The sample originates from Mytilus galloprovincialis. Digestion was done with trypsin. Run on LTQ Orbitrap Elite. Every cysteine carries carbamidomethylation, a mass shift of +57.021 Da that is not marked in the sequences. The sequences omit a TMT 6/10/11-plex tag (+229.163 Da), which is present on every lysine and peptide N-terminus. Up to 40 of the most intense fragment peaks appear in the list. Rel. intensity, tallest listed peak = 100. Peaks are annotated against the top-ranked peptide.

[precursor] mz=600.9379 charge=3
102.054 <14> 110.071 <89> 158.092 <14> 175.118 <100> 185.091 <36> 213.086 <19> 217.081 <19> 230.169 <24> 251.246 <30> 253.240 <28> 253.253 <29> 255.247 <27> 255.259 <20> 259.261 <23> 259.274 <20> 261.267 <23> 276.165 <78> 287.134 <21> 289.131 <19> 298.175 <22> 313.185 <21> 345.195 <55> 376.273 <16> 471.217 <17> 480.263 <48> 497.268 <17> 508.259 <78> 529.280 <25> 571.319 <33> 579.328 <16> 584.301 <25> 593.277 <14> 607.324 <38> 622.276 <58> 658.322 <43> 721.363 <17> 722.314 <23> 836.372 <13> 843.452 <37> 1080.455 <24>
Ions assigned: [(175.118, "y1"), (508.259, "b2"), (622.276, "y5"), (345.195, "b1"), (480.263, "a2"), (607.324, "b3"), (1080.455, "b7"), (230.169, "tag ion"), (289.131, "y2-NH3"), (721.363, "b4"), (579.328, "a3"), (158.092, "y1-NH3"), (102.054, "immonium E"), (836.372, "y7")]
Match: DYVNEDDVNMAMR
Probability: 99%
Mods: only the fixed ones
Elemental formula: C71[13C]4H118N19[15N]O27S2
Theoretical neutral mass: 1799.8021 Da
Explained intensity: 41%
Bonds covered: 8 of 12
Precursor neutral mass: 1799.792 Da